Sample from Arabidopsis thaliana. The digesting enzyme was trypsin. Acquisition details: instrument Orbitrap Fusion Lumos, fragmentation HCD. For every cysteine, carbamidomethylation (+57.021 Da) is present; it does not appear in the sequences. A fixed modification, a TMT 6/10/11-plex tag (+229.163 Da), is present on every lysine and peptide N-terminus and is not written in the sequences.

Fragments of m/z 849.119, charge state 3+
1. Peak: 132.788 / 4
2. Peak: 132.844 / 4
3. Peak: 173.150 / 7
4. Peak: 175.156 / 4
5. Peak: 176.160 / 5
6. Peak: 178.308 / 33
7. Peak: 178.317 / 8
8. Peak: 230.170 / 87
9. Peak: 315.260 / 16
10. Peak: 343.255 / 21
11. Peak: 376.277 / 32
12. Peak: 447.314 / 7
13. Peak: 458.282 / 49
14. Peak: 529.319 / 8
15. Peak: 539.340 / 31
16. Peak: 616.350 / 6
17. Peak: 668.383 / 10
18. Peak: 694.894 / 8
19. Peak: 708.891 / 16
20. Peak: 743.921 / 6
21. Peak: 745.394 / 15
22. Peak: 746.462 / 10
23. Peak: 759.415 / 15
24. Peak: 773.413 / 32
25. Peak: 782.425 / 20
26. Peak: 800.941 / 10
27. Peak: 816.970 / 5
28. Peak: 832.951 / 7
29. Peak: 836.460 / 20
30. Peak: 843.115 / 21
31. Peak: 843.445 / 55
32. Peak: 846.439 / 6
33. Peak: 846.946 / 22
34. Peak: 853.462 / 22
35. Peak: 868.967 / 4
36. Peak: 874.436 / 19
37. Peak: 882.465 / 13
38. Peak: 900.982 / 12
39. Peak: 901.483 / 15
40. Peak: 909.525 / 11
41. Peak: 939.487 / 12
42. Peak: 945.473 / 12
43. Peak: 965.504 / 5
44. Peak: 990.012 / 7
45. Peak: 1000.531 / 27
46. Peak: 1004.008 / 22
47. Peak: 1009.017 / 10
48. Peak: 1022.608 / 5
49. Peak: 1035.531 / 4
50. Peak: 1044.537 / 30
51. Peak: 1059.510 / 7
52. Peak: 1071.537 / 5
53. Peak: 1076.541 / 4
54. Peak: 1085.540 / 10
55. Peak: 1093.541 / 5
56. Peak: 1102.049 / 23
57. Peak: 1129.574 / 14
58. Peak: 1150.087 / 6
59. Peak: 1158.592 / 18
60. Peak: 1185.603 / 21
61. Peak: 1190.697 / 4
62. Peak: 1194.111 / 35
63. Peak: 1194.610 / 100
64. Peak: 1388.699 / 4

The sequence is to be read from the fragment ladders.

Charge 3+ and m/z 849.119 put the neutral mass of the precursor at 2544.335 Da.

Start at 19.018 (water plus a proton) and follow the y series from the C-terminus:
y1 376.277: +357.259 = K(+229.16)
y2 539.340: +163.063 = Y
y3 668.383: +129.043 = E
y4 782.425: +114.042 = N
y5 853.462: +71.037 = A
y6 1000.531: +147.069 = F
y7 1129.574: +129.043 = E
Going from the last y ion to the whole peptide (MH+): 1415.77 = a gap (residues unknown)

b ions: N-terminus first, starting mass one proton (1.007):
b1 343.255: +342.248 = L/I with the terminal +229.16
b2 458.282: +115.027 = D
b3 529.319: +71.037 = A
b4 616.350: +87.031 = S
b5 745.394: +129.044 = E
b6 874.436: +129.042 = E
b7 945.473: +71.037 = A
b8 1059.510: +114.037 = N

The complement of y 1129.574 lies 357.27 from b 1059.510: K(+229.16)

Record: peptide IDASEEANKEFANEYK, matched; mass 2544.332 Da, calculated. The ladders do not distinguish L from I.

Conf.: high
Peak labels: intact tag at 230.170; a1 at 315.260; b1 at 343.255; y1 at 376.277; b2 at 458.282; b3 at 529.319; y2 at 539.340; b4 at 616.350; y3 at 668.383; b9++ at 708.891; y8++ at 743.921; b5 at 745.394; b10++ at 773.413; y4 at 782.425; y9++ at 800.941; y10++ at 836.460; precursor-H2O+++ at 843.115; precursor-NH3+++ at 843.445; a6 at 846.439; b11++ at 846.946; y5 at 853.462; b6 at 874.436; b12++ at 882.465; y11++ at 900.982; y11++ 13C at 901.483; b13++ at 939.487; b7 at 945.473; y12++ at 965.504; y6 at 1000.531; b14++ at 1004.008; y13++ at 1009.017; y14-H2O++ at 1035.531; y14++ at 1044.537; b8 at 1059.510; b15-H2O++ at 1076.541; b15++ at 1085.540; y15-NH3++ at 1093.541; y15++ at 1102.049; y7 at 1129.574